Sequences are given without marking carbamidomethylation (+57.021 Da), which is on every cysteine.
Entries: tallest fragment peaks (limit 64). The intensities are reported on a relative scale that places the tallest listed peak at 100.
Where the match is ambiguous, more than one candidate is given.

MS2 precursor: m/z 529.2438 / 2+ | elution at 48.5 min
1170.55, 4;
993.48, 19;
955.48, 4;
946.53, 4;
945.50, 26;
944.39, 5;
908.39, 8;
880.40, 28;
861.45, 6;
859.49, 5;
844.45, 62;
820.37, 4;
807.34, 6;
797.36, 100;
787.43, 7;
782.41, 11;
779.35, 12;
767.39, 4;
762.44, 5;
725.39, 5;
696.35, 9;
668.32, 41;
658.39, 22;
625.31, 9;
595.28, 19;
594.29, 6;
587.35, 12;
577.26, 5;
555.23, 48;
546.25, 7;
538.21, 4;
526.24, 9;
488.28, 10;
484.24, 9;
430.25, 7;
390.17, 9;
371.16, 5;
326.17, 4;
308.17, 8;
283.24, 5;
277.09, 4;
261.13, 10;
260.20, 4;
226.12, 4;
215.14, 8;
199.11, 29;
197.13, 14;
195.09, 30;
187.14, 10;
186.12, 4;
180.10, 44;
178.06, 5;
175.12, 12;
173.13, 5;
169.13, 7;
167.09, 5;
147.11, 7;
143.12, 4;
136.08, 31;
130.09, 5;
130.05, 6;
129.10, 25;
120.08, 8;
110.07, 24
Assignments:
175.12	y1 +R
555.23	y4 +GCY
668.32	y5 +I
797.36	y6 +E
944.39	y7 +M[Oxidation]
261.13	b2 +LM[Oxidation]
390.17	b3 +E
538.21	y4-NH3
779.35	y6-H2O
880.40	y7-CH4SO
197.13	b2-CH4SO
326.17	b3-CH4SO
136.08	immonium Y
Top hit: LM[Oxidation]EIGCYR (0.99)
PTMs: oxidation on M2 | Elemental formula: C44H72N12O14S2 | Theoretical neutral mass: 1056.4732 Da | Share of listed intensity explained: 36% | Bonds covered: 5 of 7 | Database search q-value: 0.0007 | Precursor neutral mass: 1056.473 Da | Order taken from the database: G5-Y7
Likely interfering peptide: LTGEAVEIAR (2+), giving b2 215.14, y4 488.28, y5 587.35, y6 658.39, y7 787.43, y8 844.45, y9 945.50

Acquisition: Cell-free extracts and soluble and membrane fractions from cultures grown on H2 with tetrachloroethene were analysed by discovery shotgun proteomics. These runs guided peptide selection for a targeted, heavy-peptide quantification. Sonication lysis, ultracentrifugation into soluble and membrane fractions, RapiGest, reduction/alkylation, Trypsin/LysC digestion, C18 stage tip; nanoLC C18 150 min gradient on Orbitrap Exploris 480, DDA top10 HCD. The digesting enzyme was trypsin. Spectra were acquired on Orbitrap Exploris 480.